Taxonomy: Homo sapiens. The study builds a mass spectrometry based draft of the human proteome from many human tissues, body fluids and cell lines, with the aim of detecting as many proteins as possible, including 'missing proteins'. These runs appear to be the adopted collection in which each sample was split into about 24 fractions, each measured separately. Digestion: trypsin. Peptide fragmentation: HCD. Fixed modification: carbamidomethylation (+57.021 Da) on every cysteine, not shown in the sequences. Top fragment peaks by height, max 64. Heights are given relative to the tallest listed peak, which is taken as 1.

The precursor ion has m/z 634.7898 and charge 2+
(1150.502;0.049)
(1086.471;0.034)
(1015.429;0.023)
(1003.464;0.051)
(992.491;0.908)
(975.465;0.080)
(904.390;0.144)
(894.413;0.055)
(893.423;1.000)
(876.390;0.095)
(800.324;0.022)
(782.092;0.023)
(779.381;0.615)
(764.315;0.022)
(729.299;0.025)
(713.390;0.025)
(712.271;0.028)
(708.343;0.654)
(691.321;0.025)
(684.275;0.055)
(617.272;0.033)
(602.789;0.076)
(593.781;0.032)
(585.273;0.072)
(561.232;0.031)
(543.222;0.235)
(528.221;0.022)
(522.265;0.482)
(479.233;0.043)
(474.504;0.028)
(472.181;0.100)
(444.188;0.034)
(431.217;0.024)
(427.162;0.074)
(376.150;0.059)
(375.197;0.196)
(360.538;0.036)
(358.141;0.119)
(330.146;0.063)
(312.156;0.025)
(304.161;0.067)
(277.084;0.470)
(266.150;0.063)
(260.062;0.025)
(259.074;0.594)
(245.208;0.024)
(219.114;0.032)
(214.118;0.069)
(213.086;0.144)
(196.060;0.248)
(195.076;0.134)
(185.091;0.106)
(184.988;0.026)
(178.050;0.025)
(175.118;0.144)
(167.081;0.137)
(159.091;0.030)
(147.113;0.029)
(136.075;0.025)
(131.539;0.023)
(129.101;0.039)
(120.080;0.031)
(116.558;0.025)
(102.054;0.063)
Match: EM(ox)VNAWFAER (0.99)
Mods: oxidation on M2
Formula: C56H81N15O17S
Theoretical neutral mass: 1267.5656 Da
Precursor error: -0.4 ppm
Taxon: Homo sapiens
Annotated peaks: {"y1": 175.12, "y2": 304.16, "y3": 375.20, "y4": 522.27, "y5": 708.34, "y6": 779.38, "y7": 893.42, "y8": 992.49, "b2": 277.08, "b3": 376.15, "b5": 561.23, "y5-NH3": 691.32, "y7-NH3": 876.39, "y8-NH3": 975.47, "b2-CH4SO": 213.09, "b2-H2O": 259.07, "b3-CH4SO": 312.16, "b3-H2O": 358.14, "b4-H2O": 472.18, "b5-H2O": 543.22, "b6-H2O": 729.30, "a1": 102.05, "p-CH4SO 2+": 602.79, "int. VN": 214.12, "int. FA": 219.11, "immonium F": 120.08, "immonium W": 159.09}